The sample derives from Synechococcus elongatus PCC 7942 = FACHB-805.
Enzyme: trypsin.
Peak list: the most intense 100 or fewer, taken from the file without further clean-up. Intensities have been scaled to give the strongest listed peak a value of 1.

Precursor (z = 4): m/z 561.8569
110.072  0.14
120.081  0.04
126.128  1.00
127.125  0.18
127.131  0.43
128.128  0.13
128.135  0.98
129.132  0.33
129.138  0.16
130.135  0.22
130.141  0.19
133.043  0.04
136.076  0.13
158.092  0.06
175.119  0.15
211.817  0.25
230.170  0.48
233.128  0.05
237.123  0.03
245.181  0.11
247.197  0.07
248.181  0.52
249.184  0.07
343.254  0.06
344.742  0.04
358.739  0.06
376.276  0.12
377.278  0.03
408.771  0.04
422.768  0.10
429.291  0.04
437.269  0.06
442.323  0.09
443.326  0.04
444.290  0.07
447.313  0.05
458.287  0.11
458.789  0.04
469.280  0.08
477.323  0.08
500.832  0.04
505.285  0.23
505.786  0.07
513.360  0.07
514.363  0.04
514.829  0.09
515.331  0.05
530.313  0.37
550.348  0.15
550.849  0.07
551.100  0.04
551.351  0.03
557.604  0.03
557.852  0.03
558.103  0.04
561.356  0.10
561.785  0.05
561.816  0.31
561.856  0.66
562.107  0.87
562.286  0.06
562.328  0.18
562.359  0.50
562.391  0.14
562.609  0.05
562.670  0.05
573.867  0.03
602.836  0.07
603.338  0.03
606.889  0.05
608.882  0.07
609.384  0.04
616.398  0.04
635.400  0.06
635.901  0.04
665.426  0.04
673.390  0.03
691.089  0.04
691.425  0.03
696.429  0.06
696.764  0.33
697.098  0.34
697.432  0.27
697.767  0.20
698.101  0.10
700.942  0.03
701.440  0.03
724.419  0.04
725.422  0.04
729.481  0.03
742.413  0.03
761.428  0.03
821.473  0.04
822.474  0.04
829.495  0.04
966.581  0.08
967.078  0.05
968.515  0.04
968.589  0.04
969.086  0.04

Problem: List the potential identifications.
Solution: [+229.1629]-K[+229.1629]EQALALGTQLRTK[+229.1629]
Confidence in the match: secure, 99%

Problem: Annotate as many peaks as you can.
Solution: 126.13 reporter | 127.13 reporter | 127.13 reporter | 128.13 reporter | 128.14 reporter | 129.13 reporter | 129.14 reporter | 130.14 reporter | 130.14 reporter | 230.17 intact tag | 358.74 b2++ | 376.28 y1 | 377.28 y1 iso1 | 422.77 b3++ | 458.29 b4++ | 458.79 b4++ iso1 | 477.32 y2 | 514.83 b5++ | 515.33 b5++ iso1 | 550.35 b6++ | 550.85 b6++ iso1 | 551.35 b6++ iso2 | 557.60 p-NH3++++ | 557.85 p-NH3++++ iso1 | 558.10 p-NH3++++ iso2 | 561.86 p++++ | 562.11 p++++ iso1 | 562.36 p++++ iso2 | 562.61 p++++ iso3 | 606.89 b7++ | 608.88 y9++ | 609.38 y9++ iso1 | 616.40 y3-NH3 | 635.40 b8++ | 635.90 b8++ iso1 | 665.43 y10++ | 700.94 y11++ | 701.44 y11++ iso1 | 729.48 y4-NH3 | 829.50 y13++
Likely also present: [+229.1629]-IVAC[+57.0215]STPYNAK[+229.1629]/3 at m/z 561.32, with 442.32 b2 | 447.31 y2 | 513.36 b3 | 561.36 y3 | 673.39 b4 | 724.42 y4 | 821.47 y5